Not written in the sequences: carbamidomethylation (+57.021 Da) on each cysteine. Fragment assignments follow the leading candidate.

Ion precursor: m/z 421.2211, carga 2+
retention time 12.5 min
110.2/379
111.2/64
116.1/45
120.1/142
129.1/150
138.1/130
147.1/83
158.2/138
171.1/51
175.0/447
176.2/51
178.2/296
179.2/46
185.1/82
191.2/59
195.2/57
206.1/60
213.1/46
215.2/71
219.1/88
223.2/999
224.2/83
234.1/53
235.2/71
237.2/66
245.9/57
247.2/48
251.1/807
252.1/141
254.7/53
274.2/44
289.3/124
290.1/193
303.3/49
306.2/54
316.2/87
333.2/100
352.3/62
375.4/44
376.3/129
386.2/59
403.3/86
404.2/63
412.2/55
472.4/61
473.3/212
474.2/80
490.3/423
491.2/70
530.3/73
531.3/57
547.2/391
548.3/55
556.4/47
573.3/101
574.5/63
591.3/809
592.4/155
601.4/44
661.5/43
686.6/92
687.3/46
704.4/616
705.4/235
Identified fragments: y1 = 175.0; y2 = 306.2; y4 = 490.3; y5 = 591.3; y6 = 704.4; b2 = 251.1; b3 = 352.3; y1-NH3 = 158.2; y4-NH3 = 473.3; y5-H2O = 573.3; a2 = 223.2; y4-NH3 13C = 474.2; y4 13C = 491.2; y5 13C = 592.4; y6 13C = 705.4
Ranked matches:
1. HLTPSMR, 99%
Modifications: none
Formula: C35H60N12O10S
Theoretical neutral mass: 840.4276 Da
Precursor error: +0.0 ppm
Cleavages seen: 5 of 6
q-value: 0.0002
From protein: Dihydrolipoyllysine-residue succinyltransferase component of 2-oxoglutarate dehydrogenase complex (sucB, P57389)
Order taken from the database: P4-S5

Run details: Source species: Buchnera aphidicola str. APS (Acyrthosiphon pisum). Enzymatic digestion was performed using trypsin. Acquisition instrument: Orbitrap Fusion. Fragment masses are of low resolution, good to about 0.5 m/z.